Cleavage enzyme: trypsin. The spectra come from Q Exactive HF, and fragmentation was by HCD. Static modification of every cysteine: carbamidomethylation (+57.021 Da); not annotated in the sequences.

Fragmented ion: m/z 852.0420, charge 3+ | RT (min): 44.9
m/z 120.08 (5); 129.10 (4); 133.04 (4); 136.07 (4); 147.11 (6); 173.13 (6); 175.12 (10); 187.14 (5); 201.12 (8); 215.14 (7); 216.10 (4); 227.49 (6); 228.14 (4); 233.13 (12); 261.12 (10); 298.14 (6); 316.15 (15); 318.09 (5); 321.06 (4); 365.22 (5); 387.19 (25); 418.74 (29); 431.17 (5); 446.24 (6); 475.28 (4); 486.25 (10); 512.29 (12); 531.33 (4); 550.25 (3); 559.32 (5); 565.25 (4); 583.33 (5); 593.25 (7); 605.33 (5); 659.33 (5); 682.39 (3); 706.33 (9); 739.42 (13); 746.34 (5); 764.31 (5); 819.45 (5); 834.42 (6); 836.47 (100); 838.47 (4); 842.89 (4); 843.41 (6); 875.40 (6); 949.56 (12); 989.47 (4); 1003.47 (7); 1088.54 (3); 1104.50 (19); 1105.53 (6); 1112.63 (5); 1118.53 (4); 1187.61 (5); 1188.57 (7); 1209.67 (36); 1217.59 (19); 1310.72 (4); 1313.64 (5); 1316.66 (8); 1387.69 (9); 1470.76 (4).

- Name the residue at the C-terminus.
  It is arginine (R).

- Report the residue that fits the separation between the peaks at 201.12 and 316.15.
  Taking the difference yields 115.03, in agreement with aspartate (D), residue mass 115.03.

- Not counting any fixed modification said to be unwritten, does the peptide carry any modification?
  None.

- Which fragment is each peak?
  y8 at 836.47, y11 at 1209.67, y8²⁺ at 418.74, b3 at 316.15, y7 at 739.42, y9 at 949.56, y4 at 512.29, internal PY-CO at 233.13, y1 at 175.12, internal PY at 261.12, b2 at 201.12, b3-H2O at 298.14, a2 at 173.13, y10 at 1112.63, internal SDD at 318.09, b4 at 431.17, b7 at 764.31, immonium F at 120.08, y8-NH3 at 819.45, y11²⁺ at 605.33, internal GGL at 228.14, y9²⁺ at 475.28, y13 at 1470.76, immonium C(cam) at 133.04, immonium Y at 136.07, y12 at 1310.72, y6 at 682.39

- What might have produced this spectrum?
  - ISDDFGECCCTPYLPGGLHSLR - secure

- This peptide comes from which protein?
  Cornifelin (CNFN, Q0VBW2), residues 51 to 72.